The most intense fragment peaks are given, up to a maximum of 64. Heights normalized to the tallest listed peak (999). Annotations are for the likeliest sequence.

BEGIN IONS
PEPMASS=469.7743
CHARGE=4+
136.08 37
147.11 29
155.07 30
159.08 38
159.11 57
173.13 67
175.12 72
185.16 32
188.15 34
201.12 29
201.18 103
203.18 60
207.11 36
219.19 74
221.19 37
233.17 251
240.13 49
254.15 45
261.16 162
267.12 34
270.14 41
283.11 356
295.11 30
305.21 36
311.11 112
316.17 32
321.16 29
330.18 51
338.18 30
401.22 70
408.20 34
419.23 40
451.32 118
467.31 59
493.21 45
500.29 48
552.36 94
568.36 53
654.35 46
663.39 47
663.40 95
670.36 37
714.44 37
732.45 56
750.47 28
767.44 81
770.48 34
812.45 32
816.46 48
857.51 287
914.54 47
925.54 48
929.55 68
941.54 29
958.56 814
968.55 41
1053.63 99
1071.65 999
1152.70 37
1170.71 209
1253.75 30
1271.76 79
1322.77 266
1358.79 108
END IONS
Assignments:
175.12	y1
338.18	y2
770.48	y3
857.51	y4
958.56	y5
1071.65	y6
1170.71	y7
1271.76	y8
1358.79	y9
261.16	b2
419.23	b4
321.16	y2-17
1053.63	y6-18
1152.70	y7-18
1253.75	y8-18
401.22	b4-18
500.29	b5-18
233.17	a2
159.08	internal-AS
173.13	internal-TV-28
201.12	internal-TV
136.08	immonium Y
305.21	intact tag
Match: FLASVSTVLTSK[iTRAQ8plex]YR, 0.99
PTMs: an iTRAQ 8-plex tag on K12
Elemental formula: C79[13C]7H142N21[15N]O24
Precursor mass error: -4.9 ppm
Matched intensity: 58%
Backbone bonds with an ion: 11 of 13
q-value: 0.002
Source protein: Hemoglobin subunit alpha (HBA1, P69905)
Species: Homo sapiens
Precursor neutral mass: 1875.068 Da
Residues whose order the peaks leave open: F1-L2, A3-S4

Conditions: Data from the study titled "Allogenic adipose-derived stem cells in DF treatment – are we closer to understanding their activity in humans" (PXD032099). Sample organism: Homo sapiens. Sample details: material: wound scraping; clinical group: neuropathic diabetic foot ulcer. The proteins had been digested by trypsin. Mass spectrometer: Q Exactive. Processing: isotope clusters collapsed and converted to charge 1; other peaks left as measured.